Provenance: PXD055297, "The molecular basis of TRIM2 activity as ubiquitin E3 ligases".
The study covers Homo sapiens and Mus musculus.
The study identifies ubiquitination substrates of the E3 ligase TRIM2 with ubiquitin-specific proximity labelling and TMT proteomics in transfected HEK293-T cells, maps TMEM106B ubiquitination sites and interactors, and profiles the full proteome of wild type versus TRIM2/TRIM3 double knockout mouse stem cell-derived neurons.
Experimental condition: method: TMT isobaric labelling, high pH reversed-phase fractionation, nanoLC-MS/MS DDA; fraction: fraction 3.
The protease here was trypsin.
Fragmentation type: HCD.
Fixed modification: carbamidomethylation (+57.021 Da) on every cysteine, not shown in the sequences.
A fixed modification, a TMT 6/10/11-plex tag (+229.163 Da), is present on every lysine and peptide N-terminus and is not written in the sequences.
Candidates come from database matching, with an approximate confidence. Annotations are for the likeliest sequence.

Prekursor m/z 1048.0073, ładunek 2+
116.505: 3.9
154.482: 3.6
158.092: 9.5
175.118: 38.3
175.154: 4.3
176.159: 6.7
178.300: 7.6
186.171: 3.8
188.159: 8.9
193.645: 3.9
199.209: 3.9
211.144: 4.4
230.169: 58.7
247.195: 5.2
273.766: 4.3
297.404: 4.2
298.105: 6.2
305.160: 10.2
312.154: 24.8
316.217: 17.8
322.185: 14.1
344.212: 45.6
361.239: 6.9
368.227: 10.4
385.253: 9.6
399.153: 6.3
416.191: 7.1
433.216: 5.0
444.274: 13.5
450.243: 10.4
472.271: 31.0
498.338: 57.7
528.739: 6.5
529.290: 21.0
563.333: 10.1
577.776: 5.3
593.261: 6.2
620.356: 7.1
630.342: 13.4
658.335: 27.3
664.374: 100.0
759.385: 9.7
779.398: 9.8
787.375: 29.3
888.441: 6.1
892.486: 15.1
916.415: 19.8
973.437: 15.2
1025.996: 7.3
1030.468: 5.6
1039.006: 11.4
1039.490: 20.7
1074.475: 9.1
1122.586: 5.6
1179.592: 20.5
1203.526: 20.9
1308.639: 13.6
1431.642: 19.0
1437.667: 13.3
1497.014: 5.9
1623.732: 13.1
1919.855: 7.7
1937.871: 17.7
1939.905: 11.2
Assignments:
  175.118 y1+ +R
  322.185 y2+ +F
  450.243 y3+ +Q
  563.333 y4+ +L
  664.374 y5+ +T
  779.398 y6+ +D
  892.486 y7+ +I
  1122.586 y9+ +TE
  1179.592 y10+ +G
  1308.639 y11+ +E
  1437.667 y12+ +E
  1623.732 y14+ +GE
  344.212 b1+ +N
  472.271 b2+ +Q
  529.290 b3+ +G
  658.335 b4+ +E
  787.375 b5+ +E
  916.415 b6+ +E
  973.437 b7+ +G
  1074.475 b8+ +T
  1203.526 b9+ +E
  1431.642 b11+ +ID
  158.092 y1-NH3+
  305.160 y2-NH3+
  433.216 y3-NH3+
  316.217 a1+
  444.274 a2+
  630.342 a4+
  1039.006 p-H2O++
  1039.490 p-NH3++
  230.169 whole tag
Assignment: NQGEEEGTEIDTLQFR (firm, 99%)
Chemical formula: C85[13C]4H140N23[15N]O34
Calculated monoisotopic mass: 2094.0068 Da
Precursor mass error: -3.2 ppm
Intensity explained: 70%
Bonds covered: 15 of 15
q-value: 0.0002
From protein: DNA-directed RNA polymerases I and III subunit RPAC1 (Polr1c, P52432)
Residues: 126-141
Taxon: Mus musculus